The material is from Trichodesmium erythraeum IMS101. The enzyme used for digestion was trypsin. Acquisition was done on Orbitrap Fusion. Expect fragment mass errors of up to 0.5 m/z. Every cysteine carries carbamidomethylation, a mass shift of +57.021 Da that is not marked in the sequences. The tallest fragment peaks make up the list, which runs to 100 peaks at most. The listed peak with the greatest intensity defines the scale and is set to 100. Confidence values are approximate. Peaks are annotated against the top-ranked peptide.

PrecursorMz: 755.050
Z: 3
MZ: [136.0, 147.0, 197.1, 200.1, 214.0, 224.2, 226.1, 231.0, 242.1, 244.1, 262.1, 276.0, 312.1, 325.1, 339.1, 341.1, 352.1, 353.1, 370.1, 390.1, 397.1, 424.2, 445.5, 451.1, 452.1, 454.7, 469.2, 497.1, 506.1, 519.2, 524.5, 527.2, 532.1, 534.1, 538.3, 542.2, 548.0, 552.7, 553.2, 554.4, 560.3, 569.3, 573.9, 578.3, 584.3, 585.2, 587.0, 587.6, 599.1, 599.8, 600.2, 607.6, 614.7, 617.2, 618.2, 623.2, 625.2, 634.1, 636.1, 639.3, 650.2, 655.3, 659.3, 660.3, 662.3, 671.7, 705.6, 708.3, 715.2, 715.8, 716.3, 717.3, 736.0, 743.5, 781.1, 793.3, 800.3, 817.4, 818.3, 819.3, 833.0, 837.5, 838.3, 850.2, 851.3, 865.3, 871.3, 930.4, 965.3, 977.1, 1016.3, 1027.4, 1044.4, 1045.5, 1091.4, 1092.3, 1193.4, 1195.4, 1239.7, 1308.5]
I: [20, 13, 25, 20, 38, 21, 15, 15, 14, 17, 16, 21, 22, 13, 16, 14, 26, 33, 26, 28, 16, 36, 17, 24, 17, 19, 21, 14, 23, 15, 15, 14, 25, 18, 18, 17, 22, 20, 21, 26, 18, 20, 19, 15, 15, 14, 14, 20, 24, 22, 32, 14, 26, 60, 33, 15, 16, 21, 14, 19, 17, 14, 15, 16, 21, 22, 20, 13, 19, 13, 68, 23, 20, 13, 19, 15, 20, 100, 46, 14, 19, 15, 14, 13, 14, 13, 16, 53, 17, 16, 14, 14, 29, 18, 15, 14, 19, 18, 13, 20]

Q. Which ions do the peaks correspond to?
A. 262.1: y2 +SR, 390.1: y3 +Q, 617.2: y5 +NL, 716.3: y6 +V, 817.4: y7 +T, 930.4: y8 +L, 1044.4: y9 +N, 587.0: y10 2+ +Q, 660.3: y11 2+ +M[Oxidation], 242.1: b2 +QI, 370.1: b3 +Q, 469.2: b4 +V, 1091.4: b10, 600.2: y5-NH3, 800.3: y7-NH3, 352.1: b3-H2O, 353.1: b3-NH3, 553.2: b5-NH3, 214.0: a2, 717.3: y6 isotope, 818.3: y7 isotope, 1045.5: y9 isotope

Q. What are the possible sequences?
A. QIQVTTDTGM[Oxidation]QNLTVNLQSR
Chance of being right: 0.99

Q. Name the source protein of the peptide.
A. Peptidase M23B (Tery_1170, Q116P3), residues 98 to 117.

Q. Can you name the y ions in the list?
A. y2, y3, y5, y6, y7, y8, y9, y10 and y11.